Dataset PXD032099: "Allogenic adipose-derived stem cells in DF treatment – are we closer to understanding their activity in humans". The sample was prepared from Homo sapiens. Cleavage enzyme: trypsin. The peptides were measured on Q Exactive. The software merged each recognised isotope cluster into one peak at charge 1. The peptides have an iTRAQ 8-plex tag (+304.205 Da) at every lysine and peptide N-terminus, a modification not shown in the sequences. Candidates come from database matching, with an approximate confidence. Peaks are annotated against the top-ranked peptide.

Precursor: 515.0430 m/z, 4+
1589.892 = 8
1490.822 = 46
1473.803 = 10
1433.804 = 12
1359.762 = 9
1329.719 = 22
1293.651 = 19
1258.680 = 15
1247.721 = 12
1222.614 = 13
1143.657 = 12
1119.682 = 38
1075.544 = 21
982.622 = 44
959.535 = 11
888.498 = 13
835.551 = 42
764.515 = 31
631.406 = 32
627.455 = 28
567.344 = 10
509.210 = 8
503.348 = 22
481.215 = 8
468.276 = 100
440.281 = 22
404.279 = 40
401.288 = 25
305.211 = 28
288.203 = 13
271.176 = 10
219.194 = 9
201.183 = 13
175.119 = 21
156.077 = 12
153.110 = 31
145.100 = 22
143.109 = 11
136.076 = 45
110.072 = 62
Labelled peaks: 175.119 -> y1 +R; 288.203 -> y2 +L; 401.288 -> y3 +I; 627.455 -> y5 +LL; 764.515 -> y6 +H; 835.551 -> y7 +A; 982.622 -> y8 +F; 1119.682 -> y9 +H; 1433.804 -> y12 +GQE; 1490.822 -> y13 +G; 1589.892 -> y14 +V; 468.276 -> b1 +Y; 567.344 -> b2 +V; 1075.544 -> b7; 1222.614 -> b8 +F; 1293.651 -> b9 +A; 271.176 -> y2-NH3; 1359.762 -> y11-NH3; 1473.803 -> y13-NH3; 440.281 -> a1; 110.072 -> immonium H; 136.076 -> immonium Y; 305.211 -> whole tag
Ranked matches:
1. YVGGQEHFAHLLILR - 99%
PTMs: only the fixed ones; Mass error: -4.7 ppm; Intensity explained: 69%; Bond coverage: 11 of 14; Neutral mass: 2056.143 Da